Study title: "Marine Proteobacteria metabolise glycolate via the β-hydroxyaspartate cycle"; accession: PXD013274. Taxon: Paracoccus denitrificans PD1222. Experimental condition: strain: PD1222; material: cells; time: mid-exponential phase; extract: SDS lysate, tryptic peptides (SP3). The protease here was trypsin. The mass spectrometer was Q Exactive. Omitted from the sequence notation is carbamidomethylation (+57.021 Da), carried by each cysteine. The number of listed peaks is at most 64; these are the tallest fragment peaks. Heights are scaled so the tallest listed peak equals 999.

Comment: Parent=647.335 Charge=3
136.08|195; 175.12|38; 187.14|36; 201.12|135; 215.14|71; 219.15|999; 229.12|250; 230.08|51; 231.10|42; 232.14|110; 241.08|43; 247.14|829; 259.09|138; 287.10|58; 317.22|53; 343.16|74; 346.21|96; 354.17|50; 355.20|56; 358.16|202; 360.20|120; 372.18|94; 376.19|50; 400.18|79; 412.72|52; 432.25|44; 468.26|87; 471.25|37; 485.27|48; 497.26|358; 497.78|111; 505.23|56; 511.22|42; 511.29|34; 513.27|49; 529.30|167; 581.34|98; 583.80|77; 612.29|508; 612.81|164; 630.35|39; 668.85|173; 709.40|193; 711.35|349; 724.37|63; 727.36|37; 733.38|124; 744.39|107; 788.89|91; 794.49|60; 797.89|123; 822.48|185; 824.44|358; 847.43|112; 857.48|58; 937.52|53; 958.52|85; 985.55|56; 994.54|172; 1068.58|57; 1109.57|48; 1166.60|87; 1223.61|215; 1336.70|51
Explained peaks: 175.12 is y1 +R, 232.14 is y2 +G, 360.20 is y3 +Q, 497.26 is y4 +H, 711.35 is y6 +VD, 824.44 is y7 +L, 412.72 is y7 2+, 937.52 is y8 +L, 994.54 is y9 +G, 497.78 is y9 2+, 1109.57 is y10 +D, 1166.60 is y11 +G, 583.80 is y11 2+, 1223.61 is y12 +G, 1336.70 is y13 +L, 668.85 is y13 2+, 733.38 is y14 2+ +E, 797.89 is y15 2+ +E, 847.43 is y16 2+ +V, 247.14 is b2 +VF, 346.21 is b3 +V, 724.37 is y14-H2O 2+, 788.89 is y15-H2O 2+, 219.15 is a2, 201.12 is int VE-CO, 229.12 is int VE, 230.08 is int GGD, 231.10 is int EE-CO, 241.08 is int EE-H2O, 259.09 is int EE, 287.10 is int GGDG, 343.16 is int LGGD, 358.16 is int VEE, 376.19 is int FVE, 471.25 is int VEEL, 505.23 is int FVEE
Rank 1: VFVEELGGDGLLVDHQGR
P(correct): 0.99
Alternative assignments: none
Chemical formula: C85H134N24O28
Intensity explained: 68%
Bond coverage: 15 of 17
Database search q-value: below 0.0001
Source protein: L-ornithine N(alpha)-acyltransferase (Pden_4506, A1BAM6)
Residues: 29-46
Precursor neutral mass: 1938.983 Da
Residues the ladder does not order: V1-F2, V13-D14